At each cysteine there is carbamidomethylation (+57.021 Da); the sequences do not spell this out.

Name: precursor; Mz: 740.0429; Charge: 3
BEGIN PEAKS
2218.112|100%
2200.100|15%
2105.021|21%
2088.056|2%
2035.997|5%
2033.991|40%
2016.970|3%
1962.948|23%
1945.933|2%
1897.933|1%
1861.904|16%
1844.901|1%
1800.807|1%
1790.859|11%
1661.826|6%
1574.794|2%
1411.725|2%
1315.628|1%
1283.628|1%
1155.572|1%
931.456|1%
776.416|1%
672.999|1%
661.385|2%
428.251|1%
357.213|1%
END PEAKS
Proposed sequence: LAATAESYKQHNQDLINSSK
Estimated confidence: secure
Mods: none | Calculated mass: 2217.1026 Da | Precursor mass error: +1.9 ppm | Share of listed intensity explained: 90% | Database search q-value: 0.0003 | Precursor neutral mass: 2217.107 Da
Fragment matches: 2218.11 -> precursor; 2033.99 -> y(18); 1962.95 -> y(17); 2105.02 -> y(19); 1861.90 -> y(16); 1790.86 -> y(15); 1661.83 -> y(14); 2016.97 -> y(18)-NH3; 1574.79 -> y(13); 661.39 -> y(6); 1411.73 -> y(12); 1945.93 -> y(17)-NH3; 1155.57 -> y(10); 1844.90 -> y(16)-NH3; 428.25 -> b(5); 776.42 -> y(7); 1283.63 -> y(11); 357.21 -> b(4); 1897.93 -> b(17); 931.46 -> y(16)(2+)

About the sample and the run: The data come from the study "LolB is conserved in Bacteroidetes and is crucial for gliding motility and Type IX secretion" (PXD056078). Source organism: Flavobacterium johnsoniae. Proteins were cut into peptides with trypsin. The mass spectrometer used for acquisition was timsTOF Pro.